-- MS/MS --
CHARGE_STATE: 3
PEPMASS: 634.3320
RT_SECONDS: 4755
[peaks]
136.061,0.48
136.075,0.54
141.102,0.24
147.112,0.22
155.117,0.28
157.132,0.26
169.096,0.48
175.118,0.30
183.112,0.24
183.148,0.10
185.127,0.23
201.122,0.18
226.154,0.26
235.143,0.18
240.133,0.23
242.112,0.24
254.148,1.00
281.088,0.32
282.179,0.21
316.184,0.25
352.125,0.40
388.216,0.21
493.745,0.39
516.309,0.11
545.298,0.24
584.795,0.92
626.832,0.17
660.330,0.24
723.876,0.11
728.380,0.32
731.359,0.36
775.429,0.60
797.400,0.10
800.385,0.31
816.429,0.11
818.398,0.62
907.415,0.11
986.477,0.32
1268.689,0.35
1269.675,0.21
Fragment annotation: b3-98 254.148 | y15^2+ 775.429 | b3 352.125 | y12 1268.689 | b2 281.088 | internal-PSG 242.112 | b2-98 183.112 | internal-APA 240.133 | y1 147.112 | internal-LAP 282.179 | y4 388.216 | y5 516.309 | b15-17^2+ 797.400
Ranking:
* S[+79.9663]LAPALPVESKPDKPSGK, probability 90%
PTMs: phosphorylation on S1; Monoisotopic mass: 1899.9707 Da; Residues whose order the peaks leave open: S1-L2, P4-L6, P7-D13, P15-G17

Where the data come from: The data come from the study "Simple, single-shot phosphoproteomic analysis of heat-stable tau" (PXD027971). Species listed for the study: Macaca mulatta and Rattus norvegicus. Experimental condition: material: dorsolateral prefrontal cortex; time: 25.3 years of age; age group: aged; extract: heat-stable fraction, TiO2 phosphopeptide enrichment. Digestion was done with trypsin. Data acquired on Q Exactive.